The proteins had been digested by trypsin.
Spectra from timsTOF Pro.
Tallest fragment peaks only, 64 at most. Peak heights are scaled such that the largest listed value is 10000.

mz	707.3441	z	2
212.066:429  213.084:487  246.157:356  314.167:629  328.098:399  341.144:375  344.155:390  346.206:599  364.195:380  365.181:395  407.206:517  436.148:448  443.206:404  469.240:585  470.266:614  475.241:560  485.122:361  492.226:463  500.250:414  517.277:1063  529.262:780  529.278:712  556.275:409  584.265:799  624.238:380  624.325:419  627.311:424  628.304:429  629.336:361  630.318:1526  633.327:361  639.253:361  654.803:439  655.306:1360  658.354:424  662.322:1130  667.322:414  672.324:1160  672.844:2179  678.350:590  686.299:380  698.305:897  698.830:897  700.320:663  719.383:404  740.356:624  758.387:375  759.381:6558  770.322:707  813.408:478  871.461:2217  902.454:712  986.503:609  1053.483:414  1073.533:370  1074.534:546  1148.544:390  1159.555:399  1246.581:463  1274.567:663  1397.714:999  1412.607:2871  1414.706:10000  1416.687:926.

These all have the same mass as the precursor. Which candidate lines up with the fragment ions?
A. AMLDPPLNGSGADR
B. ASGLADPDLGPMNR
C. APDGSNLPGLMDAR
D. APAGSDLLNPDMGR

Answer: C
Compare the matched b and y ions: 1 for A, 1 for B, 9 for C and 0 for D.

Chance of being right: 99%
Peak assignments:
- 246.157: y2
- 341.144: b4
- 344.155: y3-NH3
- 492.226: y4
- 584.265: internal PDGSNL
- 627.311: a7
- 655.306: b7
- 662.322: y6
- 698.830: precursor-NH3 2+
- 759.381: y7
- 986.503: y9
- 1053.483: b11
- 1073.533: y10